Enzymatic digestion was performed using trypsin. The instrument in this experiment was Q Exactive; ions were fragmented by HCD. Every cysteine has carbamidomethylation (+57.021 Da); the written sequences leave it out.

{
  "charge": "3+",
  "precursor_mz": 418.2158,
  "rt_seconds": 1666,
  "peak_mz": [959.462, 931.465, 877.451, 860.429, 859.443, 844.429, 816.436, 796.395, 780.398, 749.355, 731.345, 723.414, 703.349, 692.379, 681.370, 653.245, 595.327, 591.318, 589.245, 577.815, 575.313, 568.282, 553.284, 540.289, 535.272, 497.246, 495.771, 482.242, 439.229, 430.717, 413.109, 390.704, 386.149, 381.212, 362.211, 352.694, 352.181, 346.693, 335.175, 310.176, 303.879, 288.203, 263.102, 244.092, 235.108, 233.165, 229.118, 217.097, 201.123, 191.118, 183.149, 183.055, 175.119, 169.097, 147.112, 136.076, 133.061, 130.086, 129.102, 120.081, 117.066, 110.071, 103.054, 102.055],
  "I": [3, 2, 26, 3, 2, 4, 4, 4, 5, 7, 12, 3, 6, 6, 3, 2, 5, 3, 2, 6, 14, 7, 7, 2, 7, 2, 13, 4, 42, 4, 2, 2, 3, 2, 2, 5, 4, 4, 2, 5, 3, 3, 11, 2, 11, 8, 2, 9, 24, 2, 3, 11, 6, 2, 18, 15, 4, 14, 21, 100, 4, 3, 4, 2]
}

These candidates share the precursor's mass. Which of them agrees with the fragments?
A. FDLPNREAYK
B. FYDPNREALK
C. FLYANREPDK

A, that is, FDLPNREAYK. For the b and y ions, the match counts are 10 for A, 2 for B and 2 for C.

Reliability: high
Fragment annotation: {"imm. E": 102.055, "imm. F": 120.081, "y1-H2O": 129.102, "y1-NH3": 130.086, "imm. Y": 136.076, "y1": 147.112, "internal-DL-CO": 201.123, "internal-DL": 229.118, "a2": 235.108, "b2": 263.102, "y2": 310.176, "y3": 381.212, "y6(2+)": 390.704, "y7-NH3(2+)": 430.717, "y7(2+)": 439.229, "y8(2+)": 495.771, "internal-PNRE": 497.246, "y9(2+)": 553.284, "internal-PNREA": 568.282, "internal-PNREAY": 731.345, "y6": 780.398, "y7-H2O": 859.443, "y7-NH3": 860.429, "y7": 877.451}